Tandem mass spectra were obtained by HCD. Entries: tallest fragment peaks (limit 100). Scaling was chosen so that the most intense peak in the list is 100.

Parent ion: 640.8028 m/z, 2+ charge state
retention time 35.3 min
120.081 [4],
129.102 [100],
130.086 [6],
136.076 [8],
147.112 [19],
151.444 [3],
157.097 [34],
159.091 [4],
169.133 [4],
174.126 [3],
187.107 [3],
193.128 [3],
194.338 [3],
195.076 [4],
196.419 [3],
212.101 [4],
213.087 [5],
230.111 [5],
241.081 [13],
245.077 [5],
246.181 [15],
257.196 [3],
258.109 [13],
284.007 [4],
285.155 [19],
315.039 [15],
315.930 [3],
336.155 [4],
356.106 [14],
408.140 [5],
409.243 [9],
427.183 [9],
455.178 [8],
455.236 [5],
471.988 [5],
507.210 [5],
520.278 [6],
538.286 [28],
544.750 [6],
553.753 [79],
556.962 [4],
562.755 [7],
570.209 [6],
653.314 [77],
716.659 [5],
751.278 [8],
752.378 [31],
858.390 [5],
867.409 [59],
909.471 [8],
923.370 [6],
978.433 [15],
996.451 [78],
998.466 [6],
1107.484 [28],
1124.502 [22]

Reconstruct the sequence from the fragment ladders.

Precursor m/z = 640.8028, charge = 2+, neutral mass = 1279.591 Da.

Start at 19.018 (water plus a proton) and follow the y series from the C-terminus:
y1 147.112: +128.094 = K
y2 246.181: +99.069 = V
y3 409.243: +163.062 = Y
y4 538.286: +129.043 = E
y5 653.314: +115.028 = D
y6 752.378: +99.064 = V
y7 867.409: +115.031 = D
y8 996.451: +129.042 = E
y9 1124.502: +128.051 = Q
Remaining mass between the last y ion and MH+: 156.10 = a gap that may be R, or G + V (this step gives no order)

b series (read from the N-terminus; start 1.007, a proton):
b? 157.097: +156.090 = a gap that may be R, or G + V (this step gives no order)
b? 285.155: +128.058 = Q

Result: [156.090]QEDVDEYVK, incomplete where a mass is shown.

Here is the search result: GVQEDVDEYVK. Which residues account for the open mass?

156.090 Da is GV, whose residues add up to 156.090.
Peptide mass: 1279.593 Da (calculated).

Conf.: 99%
Interpreted peaks: y1+ at 147.112 | y2+ at 246.181 | y3+ at 409.243 | y4+ at 538.286 | y5+ at 653.314 | y6+ at 752.378 | y7+ at 867.409 | y8+ at 996.451 | y9+ at 1124.502 | y9++ at 562.755 | b2+ at 157.097 | b3+ at 285.155 | y1-NH3+ at 130.086 | y4-H2O+ at 520.278 | y8-H2O+ at 978.433 | y9-NH3+ at 1107.484 | y9-H2O++ at 553.753 | a2+ at 129.102 | internal-QE-CO at 230.111 | internal-ED at 245.077 | internal-QE at 258.109 | internal-DEY at 408.140 | internal-VDEY at 507.210 | Y immonium at 136.076